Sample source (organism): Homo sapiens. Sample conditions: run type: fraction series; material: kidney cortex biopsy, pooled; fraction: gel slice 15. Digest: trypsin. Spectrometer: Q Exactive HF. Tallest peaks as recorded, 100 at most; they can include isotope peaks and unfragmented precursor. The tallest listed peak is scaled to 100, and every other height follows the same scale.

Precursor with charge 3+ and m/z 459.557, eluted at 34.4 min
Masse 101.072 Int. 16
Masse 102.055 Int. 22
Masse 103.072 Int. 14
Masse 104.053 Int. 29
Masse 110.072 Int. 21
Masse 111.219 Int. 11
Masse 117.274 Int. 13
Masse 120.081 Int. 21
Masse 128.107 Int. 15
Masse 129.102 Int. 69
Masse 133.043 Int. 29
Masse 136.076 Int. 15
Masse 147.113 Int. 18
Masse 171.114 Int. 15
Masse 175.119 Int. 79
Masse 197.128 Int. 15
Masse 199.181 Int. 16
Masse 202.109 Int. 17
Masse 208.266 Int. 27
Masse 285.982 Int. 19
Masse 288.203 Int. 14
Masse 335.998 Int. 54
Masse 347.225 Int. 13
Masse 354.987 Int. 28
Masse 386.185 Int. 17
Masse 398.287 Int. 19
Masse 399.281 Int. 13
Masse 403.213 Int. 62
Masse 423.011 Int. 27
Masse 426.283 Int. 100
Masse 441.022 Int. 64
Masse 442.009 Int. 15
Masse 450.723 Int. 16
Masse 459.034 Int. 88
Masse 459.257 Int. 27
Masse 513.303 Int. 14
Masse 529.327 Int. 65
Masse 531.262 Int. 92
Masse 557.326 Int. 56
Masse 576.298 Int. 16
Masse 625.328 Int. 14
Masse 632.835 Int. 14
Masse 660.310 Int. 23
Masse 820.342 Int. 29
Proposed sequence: RVGLMC[Carbamidomethyl]EGAPMR
Confidence in the match: 99%
Close rivals: nothing close
PTMs: carbamidomethylation on C6
Monoisotopic mass: 1375.6523 Da
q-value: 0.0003
Source protein: Aminomethyltransferase, mitochondrial (AMT, P48728)
Position in protein: 320-331
Order not shown by the fragments: R1-L4, G8-A9, P10-M11
Peak labels: 426.283 = b4 | 531.262 = y5 | 175.119 = y1 | 529.327 = a5 | 403.213 = y3 | 557.326 = b5 | 820.342 = y7 | 104.053 = immonium M | 133.043 = immonium C(cam) | 660.310 = y6 | 102.055 = immonium E | 120.081 = b2-NH3^2 | 398.287 = a4 | 202.109 = y3^2 | 386.185 = y3-NH3 | 171.114 = internal GL